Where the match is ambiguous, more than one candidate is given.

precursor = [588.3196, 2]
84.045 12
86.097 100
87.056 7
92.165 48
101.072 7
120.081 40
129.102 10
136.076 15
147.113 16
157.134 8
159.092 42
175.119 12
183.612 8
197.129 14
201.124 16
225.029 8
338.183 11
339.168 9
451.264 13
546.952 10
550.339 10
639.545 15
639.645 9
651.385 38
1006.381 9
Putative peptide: (pyro)-QINWTVLYR
Match confidence: confident
Chemical formula: C56H82N14O14
Precursor error: +9.5 ppm
Bond coverage: 6 of 8
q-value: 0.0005
From protein: Large ribosomal subunit protein eL24 (Rpl24, Q8BP67)
Measured neutral mass: 1174.625 Da
Order taken from the database: Q1-N3
Explained peaks:
86.097,L/I immonium
159.092,W immonium
651.385,y5
201.124,int. TV
136.076,Y immonium
197.129,a2
451.264,y3
84.045,a1
175.119,y1
338.183,y2
550.339,y4
339.168,b3
87.056,N immonium
101.072,Q immonium

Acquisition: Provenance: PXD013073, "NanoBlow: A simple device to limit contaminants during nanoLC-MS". organism=Mus musculus. Experimental condition: material: brain tryptic digest; dose: 100 ng peptide injected. The peptides come from proteins digested with trypsin. For these measurements the instrument was Q Exactive and fragmentation was done by HCD.